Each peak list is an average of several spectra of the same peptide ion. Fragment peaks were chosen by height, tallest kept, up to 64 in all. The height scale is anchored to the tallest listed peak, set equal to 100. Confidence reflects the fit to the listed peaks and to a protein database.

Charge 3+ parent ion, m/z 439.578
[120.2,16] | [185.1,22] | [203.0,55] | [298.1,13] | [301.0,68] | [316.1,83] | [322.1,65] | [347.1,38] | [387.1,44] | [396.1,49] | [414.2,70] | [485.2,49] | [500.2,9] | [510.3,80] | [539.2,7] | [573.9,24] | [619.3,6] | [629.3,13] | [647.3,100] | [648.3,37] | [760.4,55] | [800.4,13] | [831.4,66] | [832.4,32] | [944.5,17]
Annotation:
mz,ion
347.1,y3
510.3,y4
539.2,b6-H2O
573.9,y10++
629.3,y5-H2O
647.3,y5
648.3,y5 iso1
760.4,y6
831.4,y7
832.4,y7 iso1
944.5,y8
ID: GLSDLAIHYLSK
Conf.: almost certain
Other candidates: nothing close
PTMs: none
Molecular formula: C60H97N15O18
Theoretical neutral mass: 1315.7136 Da
Share of listed intensity explained: 45%
Order taken from the database: G1-L2, S3-D4, L10-K12

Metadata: The sample under study is from Zea mays. For these spectra the fragmentation method was HCD. Expect fragment mass errors of up to 0.5 m/z.